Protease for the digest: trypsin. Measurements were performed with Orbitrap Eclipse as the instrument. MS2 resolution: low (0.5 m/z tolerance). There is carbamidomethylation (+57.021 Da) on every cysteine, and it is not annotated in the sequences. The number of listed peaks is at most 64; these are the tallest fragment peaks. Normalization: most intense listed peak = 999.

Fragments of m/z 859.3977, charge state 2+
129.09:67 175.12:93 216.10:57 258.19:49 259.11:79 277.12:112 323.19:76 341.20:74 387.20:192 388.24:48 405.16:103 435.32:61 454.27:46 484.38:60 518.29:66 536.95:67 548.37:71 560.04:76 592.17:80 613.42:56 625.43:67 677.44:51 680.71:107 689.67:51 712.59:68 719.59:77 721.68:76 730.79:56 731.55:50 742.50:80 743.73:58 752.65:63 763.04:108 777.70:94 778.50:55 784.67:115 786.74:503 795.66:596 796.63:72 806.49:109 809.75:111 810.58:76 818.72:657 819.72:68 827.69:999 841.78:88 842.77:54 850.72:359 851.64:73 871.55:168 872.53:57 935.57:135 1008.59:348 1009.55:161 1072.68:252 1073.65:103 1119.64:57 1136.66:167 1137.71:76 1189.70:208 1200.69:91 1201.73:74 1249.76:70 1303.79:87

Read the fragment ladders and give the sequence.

The precursor is at m/z 859.3977, its charge is 2+, and its neutral mass is 1716.781 Da.

The y ions, taken from the C-terminus, build up from water plus a proton (19.018):
y1 175.12: +156.10 = R
y3 435.32: +260.20 = a gap that could be E + M, or F + L/I, or L/I + M(+15.99), or P + Y
y4 548.37: +113.05 = L/I
y5 677.44: +129.07 = E
y6 806.49: +129.05 = E
y7 935.57: +129.08 = E
y8 1072.68: +137.11 = H
y9 1200.69: +128.01 = K/Q
Final y -> MH+: 517.10 = a gap of unknown composition

Take a proton (1.007) as the start and read the b series from the N-terminus:
b2 277.12: +276.11 = a gap that could be E + F, or E + M(+15.99), or L/I + Y
b3 405.16: +128.04 = K/Q
b4 518.29: +113.13 = L/I

These singly charged ions give only part of the sequence: [276.11](K/Q)L(K/Q)HEEEL[260.20]R. L = Leu or Ile.

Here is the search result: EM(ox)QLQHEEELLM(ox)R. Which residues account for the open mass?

EM(ox) weighs 276.078, for the gap of 276.11.
LM(ox) weighs 260.119, for the gap of 260.20.
Whole peptide: calculated 1716.781 Da, measured 1716.781.

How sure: near certain
Peak labels:
m/z 175.12: y1
m/z 259.11: b2-18
m/z 277.12: b2
m/z 387.20: b3-18
m/z 405.16: b3
m/z 435.32: y3
m/z 518.29: b4
m/z 536.95: y8^2+
m/z 548.37: y4
m/z 677.44: y5
m/z 721.68: y11^2+
m/z 806.49: y6
m/z 850.72: parent-18^2+
m/z 935.57: y7
m/z 1072.68: y8
m/z 1073.65: y8 isotope
m/z 1200.69: y9
m/z 1201.73: y9 isotope